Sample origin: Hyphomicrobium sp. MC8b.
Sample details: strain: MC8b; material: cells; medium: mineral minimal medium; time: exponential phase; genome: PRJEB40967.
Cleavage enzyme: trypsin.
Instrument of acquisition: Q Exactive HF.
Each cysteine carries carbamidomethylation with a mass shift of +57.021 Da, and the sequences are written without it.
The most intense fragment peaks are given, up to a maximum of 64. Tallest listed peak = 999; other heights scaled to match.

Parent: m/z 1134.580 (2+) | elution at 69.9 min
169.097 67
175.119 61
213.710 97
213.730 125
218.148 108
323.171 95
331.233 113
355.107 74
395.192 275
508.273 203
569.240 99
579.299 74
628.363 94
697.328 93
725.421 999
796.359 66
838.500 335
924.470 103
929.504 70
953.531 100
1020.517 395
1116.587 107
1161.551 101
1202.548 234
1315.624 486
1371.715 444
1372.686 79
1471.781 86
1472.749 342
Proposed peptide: IDPGPAMDKNLYDLPPAELAK
Posterior probability: 0.90
Runners-up: nothing close
Mods: none; Theoretical neutral mass: 2267.1508 Da; Bonds covered: 8 of 20; Observed mass: 2267.145 Da
Fragment annotation:
218.15  y2
331.23  y3
628.36  y6
725.42  y7
838.50  y8
953.53  y9
1116.59  y10
1020.52  y19++
1315.62  b12
169.10  internal-PA
323.17  internal-PGPA
395.19  internal-PPAE
508.27  internal-PPAEL
569.24  internal-PGPAMD